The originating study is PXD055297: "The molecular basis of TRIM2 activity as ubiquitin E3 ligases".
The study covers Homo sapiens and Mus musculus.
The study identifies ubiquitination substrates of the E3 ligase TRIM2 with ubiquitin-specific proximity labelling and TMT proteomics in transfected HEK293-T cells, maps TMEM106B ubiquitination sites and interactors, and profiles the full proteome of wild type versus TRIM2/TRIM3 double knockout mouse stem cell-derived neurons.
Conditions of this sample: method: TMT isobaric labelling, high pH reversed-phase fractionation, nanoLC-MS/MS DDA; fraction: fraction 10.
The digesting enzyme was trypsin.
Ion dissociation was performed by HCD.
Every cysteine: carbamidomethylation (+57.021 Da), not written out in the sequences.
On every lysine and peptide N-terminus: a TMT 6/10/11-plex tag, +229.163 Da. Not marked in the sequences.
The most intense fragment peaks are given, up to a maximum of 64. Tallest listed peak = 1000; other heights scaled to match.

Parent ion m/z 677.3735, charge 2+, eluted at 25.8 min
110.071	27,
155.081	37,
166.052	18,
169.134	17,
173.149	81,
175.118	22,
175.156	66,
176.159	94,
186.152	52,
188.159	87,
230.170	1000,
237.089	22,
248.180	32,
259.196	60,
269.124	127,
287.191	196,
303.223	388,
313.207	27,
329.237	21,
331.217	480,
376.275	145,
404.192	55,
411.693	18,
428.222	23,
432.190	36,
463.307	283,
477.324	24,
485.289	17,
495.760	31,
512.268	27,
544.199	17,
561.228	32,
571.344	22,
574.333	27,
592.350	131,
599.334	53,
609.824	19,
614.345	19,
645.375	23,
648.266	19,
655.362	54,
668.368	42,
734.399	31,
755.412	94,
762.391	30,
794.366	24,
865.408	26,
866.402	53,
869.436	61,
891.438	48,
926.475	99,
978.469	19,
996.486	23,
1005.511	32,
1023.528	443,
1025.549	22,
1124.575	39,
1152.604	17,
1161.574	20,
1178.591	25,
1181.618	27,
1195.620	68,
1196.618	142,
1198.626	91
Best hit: TPGNYESK
Confidence: high
Calculated monoisotopic mass: 1352.7342 Da; Share of listed intensity explained: 67%; Neutral mass: 1352.732 Da
Identified fragments: 155.08 internal PG, 230.17 cleaved tag, 269.12 internal PGN, 303.22 a1, 331.22 b1, 376.28 y1, 432.19 internal PGNY, 463.31 y2, 485.29 b3, 512.27 y7^2, 561.23 internal PGNYE, 574.33 y3-18, 592.35 y3, 599.33 b4, 668.37 prec-18^2, 734.40 a5, 755.41 y4, 762.39 b5, 891.44 b6, 926.48 y6, 978.47 b7, 1005.51 y7-18, 1023.53 y7